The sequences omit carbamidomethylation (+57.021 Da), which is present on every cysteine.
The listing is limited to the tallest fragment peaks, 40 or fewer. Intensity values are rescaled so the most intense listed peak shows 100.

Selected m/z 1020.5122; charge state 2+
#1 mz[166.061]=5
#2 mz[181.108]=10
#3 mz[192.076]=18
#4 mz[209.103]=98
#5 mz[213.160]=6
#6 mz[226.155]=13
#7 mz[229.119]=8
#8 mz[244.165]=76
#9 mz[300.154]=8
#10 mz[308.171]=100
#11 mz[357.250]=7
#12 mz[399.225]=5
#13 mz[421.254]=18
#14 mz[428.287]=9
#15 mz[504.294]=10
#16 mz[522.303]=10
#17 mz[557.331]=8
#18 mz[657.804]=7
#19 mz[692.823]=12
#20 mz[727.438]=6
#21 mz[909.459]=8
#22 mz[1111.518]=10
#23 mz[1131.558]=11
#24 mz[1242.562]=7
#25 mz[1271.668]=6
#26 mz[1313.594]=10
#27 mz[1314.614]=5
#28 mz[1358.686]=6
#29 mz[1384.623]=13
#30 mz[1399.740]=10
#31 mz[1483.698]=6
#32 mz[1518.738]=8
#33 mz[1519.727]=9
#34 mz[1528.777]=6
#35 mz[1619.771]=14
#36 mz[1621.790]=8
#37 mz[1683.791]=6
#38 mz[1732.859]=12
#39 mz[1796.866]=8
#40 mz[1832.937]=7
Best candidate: AHVLTCNLSDMAAVEALPK, probability 0.99
Molecular formula: C87H146N24O28S2 | Mass error: -4.0 ppm | Cleavages seen: 14 of 18 | From protein: 3-oxoacyl-[acyl-carrier-protein] reductase (fabG, Q5LR56) | Position in protein: 54-72 | Protein's organism: Ruegeria pomeroyi | Measured neutral mass: 2039.010 Da
Matched peaks:
#1 mz[166.061]=5 none
#2 mz[181.108]=10 a2
#3 mz[192.076]=18 none
#4 mz[209.103]=98 b2
#5 mz[213.160]=6 int(VL)
#6 mz[226.155]=13 y2-H2O
#7 mz[229.119]=8 int(VE)
#8 mz[244.165]=76 y2
#9 mz[300.154]=8 int(AVE)
#10 mz[308.171]=100 b3
#11 mz[357.250]=7 y3
#12 mz[399.225]=5 none
#13 mz[421.254]=18 b4
#14 mz[428.287]=9 y4
#15 mz[504.294]=10 b5-H2O
#16 mz[522.303]=10 b5
#17 mz[557.331]=8 y5
#18 mz[657.804]=7 none
#19 mz[692.823]=12 b13(2+)
#20 mz[727.438]=6 y7
#21 mz[909.459]=8 b8
#22 mz[1111.518]=10 b10
#23 mz[1131.558]=11 y11
#24 mz[1242.562]=7 b11
#25 mz[1271.668]=6 none
#26 mz[1313.594]=10 b12
#27 mz[1314.614]=5 none
#28 mz[1358.686]=6 y13
#29 mz[1384.623]=13 b13
#30 mz[1399.740]=10 none
#31 mz[1483.698]=6 b14
#32 mz[1518.738]=8 y14
#33 mz[1519.727]=9 none
#34 mz[1528.777]=6 none
#35 mz[1619.771]=14 y15
#36 mz[1621.790]=8 none
#37 mz[1683.791]=6 b16
#38 mz[1732.859]=12 y16
#39 mz[1796.866]=8 b17
#40 mz[1832.937]=7 none

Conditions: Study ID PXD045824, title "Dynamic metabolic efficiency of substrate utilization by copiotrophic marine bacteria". Species in the dataset: Alteromonas macleodii and Ruegeria pomeroyi DSS-3. Enzyme used for proteolysis: trypsin. The experiment used Orbitrap Fusion as its mass spectrometer.